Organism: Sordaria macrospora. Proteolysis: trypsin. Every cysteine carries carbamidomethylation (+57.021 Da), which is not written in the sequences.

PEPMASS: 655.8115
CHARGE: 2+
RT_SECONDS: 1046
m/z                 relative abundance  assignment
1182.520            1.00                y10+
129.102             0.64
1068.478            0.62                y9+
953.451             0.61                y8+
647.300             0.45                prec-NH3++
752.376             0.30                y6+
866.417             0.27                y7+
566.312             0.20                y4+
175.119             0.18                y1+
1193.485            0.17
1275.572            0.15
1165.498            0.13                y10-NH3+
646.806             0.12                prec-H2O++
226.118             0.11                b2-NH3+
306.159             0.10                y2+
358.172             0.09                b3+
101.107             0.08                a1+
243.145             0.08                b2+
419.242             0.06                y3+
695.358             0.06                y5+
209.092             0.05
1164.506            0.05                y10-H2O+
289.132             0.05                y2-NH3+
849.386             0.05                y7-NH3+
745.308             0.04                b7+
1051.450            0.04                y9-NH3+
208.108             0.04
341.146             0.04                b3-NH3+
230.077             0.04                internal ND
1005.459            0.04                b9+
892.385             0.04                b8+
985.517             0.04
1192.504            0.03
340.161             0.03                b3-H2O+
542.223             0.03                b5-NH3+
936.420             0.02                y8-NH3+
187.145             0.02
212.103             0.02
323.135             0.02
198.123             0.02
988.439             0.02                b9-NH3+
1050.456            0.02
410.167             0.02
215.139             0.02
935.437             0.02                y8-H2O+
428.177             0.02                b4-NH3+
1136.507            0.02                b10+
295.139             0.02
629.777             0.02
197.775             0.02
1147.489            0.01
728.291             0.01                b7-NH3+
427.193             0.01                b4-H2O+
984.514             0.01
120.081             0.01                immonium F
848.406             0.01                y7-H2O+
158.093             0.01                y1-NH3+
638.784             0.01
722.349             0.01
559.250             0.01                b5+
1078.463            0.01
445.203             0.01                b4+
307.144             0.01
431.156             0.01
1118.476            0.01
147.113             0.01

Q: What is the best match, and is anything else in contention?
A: KNDSNGEFIMR [99%]

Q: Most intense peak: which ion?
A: You are looking at y10+ at m/z 1182.520, which corresponds to the last 10 residues (NDSNGEFIMR), charge 1+.

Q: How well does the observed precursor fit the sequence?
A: Theory gives m/z 655.8115; the error is then 0.0 ppm.